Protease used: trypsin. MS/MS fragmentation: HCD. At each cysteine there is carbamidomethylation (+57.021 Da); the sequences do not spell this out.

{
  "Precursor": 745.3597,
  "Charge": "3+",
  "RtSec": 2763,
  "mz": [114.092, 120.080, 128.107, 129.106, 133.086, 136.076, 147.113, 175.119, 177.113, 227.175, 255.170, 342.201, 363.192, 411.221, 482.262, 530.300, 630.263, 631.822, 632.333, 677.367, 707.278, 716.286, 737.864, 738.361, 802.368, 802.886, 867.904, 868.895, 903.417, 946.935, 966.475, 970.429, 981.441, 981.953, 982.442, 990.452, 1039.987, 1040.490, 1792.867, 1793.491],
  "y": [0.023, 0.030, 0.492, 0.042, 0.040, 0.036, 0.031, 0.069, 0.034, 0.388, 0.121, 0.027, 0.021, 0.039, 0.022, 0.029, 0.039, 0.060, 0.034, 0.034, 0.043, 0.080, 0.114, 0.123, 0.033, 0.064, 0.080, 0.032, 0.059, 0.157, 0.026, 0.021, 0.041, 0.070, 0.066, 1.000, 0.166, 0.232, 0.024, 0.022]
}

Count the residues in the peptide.
The peptide has 19 residues.

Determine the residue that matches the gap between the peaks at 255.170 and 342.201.
The gap is 87.031, which matches serine (S), residue mass 87.032.

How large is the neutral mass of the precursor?
The value is 2233.057 Da, the product of (m/z − 1.00728) and 3.

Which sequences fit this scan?
  (ac)-IVSSAMEPDREYHFGQAVR	0.99

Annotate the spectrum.
immonium F 120.080
a1 128.107
immonium Y 136.076
y1 175.119
a2 227.175
b2 255.170
b3 342.201
b4-H2O 411.221
b5-H2O 482.262
y5 530.300
y10 2+ 631.822
y6 677.367
y12 2+ 737.864
y12 2+ 13C 738.361
y13 2+ 802.368
y14 2+ 867.904
y15 2+ 903.417
y16 2+ 946.935
y17-H2O 2+ 981.441
y17-NH3 2+ 981.953
y17 2+ 990.452
y18 2+ 1039.987
y18 2+ 13C 1040.490